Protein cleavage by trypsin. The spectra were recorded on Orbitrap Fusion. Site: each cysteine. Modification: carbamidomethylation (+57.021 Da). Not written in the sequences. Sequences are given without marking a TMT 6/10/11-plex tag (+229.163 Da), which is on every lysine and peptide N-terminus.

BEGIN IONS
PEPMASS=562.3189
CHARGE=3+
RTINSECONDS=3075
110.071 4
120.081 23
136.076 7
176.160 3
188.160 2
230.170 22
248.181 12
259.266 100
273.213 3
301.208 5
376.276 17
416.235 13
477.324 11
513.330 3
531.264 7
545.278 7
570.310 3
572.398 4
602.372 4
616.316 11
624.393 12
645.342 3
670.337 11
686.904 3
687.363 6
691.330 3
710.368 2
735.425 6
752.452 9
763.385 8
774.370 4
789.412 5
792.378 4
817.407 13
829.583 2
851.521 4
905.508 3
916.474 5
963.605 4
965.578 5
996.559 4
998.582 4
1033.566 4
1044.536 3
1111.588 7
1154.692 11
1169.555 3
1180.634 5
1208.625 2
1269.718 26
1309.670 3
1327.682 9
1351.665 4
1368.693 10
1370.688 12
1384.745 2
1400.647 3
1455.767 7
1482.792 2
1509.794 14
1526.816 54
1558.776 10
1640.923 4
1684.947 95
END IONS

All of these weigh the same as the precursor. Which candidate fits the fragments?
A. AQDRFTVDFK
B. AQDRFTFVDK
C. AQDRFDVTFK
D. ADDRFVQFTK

Choice D, ADDRFVQFTK. Ion types: b and y; matched: 4 for A, 4 for B, 5 for C and 15 for D.

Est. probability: 99%
Peak assignments: 376.276: y1, 477.324: y2, 624.393: y3, 752.452: y4, 851.521: y5, 998.582: y6, 1154.692: y7, 1269.718: y8, 1384.745: y9, 301.208: b1, 416.235: b2, 531.264: b3, 687.363: b4, 1208.625: b8, 1309.670: b9, 735.425: y4-NH3, 670.337: b4-NH3, 817.407: b5-NH3, 916.474: b6-NH3, 1044.536: b7-NH3, 273.213: a1, 1180.634: a8, 1684.947: precursor, 120.081: immonium F, 230.170: intact tag